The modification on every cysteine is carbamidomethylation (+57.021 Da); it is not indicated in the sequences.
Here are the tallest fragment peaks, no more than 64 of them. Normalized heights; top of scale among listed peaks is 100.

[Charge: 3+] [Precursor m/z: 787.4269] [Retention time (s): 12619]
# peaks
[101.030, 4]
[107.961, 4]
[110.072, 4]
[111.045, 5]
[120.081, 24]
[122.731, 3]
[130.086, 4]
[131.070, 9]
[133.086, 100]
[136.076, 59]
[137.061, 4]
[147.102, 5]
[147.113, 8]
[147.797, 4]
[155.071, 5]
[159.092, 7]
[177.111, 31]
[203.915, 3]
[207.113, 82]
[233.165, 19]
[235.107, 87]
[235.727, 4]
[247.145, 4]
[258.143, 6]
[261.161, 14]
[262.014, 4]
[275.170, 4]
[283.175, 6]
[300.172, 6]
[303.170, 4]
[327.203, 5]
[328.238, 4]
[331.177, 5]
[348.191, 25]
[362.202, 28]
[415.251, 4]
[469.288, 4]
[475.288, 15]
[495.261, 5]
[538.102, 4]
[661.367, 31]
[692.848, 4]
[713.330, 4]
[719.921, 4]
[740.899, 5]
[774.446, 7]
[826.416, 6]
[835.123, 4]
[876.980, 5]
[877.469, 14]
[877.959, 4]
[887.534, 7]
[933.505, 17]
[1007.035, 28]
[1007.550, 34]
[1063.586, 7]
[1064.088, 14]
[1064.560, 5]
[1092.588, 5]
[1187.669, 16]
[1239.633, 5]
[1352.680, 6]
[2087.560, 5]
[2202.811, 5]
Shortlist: {"AYIFIDEAHITQALIWLSQK": 0.99}
Mods: none
Elemental formula: C112H170N26O30
Intensity explained: 62%
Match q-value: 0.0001
Neutral mass: 2359.259 Da
Residues the ladder does not order: A1-Y2, D6-I10, T11-A13
Fragment annotation:
mz,ion
147.11,y1
275.17,y2
362.20,y3
475.29,y4
661.37,y5
774.45,y6
887.53,y7
1187.67,y10
876.98,y15++
933.51,y16++
1007.04,y17++
1063.59,y18++
235.11,b2
348.19,b3
495.26,b4
130.09,y1-NH3
258.14,y2-NH3
692.85,b12-H2O++
207.11,a2
233.17,int(IF-CO)
261.16,int(IF)
300.17,int(IW)
110.07,Imm-H
120.08,Imm-F
136.08,Imm-Y
159.09,Imm-W
1064.09,y18++ isotope

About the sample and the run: Sampled organism(s): Macaca mulatta. Sample details: material: cerebrospinal fluid. The proteins underwent trypsin digestion. The mass spectrometer used was Q Exactive, with HCD as the fragmentation method.